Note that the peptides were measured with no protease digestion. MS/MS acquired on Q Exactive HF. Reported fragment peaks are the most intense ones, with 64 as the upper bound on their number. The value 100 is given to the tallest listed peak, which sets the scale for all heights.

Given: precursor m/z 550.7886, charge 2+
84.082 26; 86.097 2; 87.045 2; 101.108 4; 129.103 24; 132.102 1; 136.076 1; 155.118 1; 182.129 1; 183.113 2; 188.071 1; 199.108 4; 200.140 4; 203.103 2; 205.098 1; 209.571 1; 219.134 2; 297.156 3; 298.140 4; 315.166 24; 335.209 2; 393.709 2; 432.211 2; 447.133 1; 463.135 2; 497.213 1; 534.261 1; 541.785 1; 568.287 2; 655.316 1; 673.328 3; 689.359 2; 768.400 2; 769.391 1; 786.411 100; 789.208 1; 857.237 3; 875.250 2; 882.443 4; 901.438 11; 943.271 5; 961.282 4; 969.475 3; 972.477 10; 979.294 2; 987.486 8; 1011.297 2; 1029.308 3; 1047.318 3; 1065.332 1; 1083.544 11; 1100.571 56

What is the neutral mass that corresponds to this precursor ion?
Take the m/z, subtract 1.00728, multiply what remains by 2, and you get 1099.563 Da.

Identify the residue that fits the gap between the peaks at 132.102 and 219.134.
A difference of 87.032 is observed; it matches serine (S), residue mass 87.032.

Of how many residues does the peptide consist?
It contains 10 residues.

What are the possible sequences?
#1 KADPGRQESL, probability 99%

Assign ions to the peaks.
{"786.411": "y7", "1100.571": "parent", "84.082": "imm(K-NH3)", "315.166": "b3", "901.438": "y8", "972.477": "y9", "298.140": "b3-NH3", "101.108": "a1", "200.140": "b2", "882.443": "b8", "969.475": "b9", "297.156": "b3-H2O", "86.097": "imm(L/I)", "689.359": "y6", "768.400": "y7-H2O", "393.709": "y7++", "568.287": "internal PGRQE", "183.113": "b2-NH3", "219.134": "y2", "655.316": "internal PGRQES", "769.391": "y7-NH3", "541.785": "parent-H2O++", "182.129": "b2-H2O", "132.102": "y1"}

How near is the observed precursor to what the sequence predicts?
+0.4 ppm, based on a calculated m/z of 550.7884.

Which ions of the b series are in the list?
b2, b3, b8 and b9.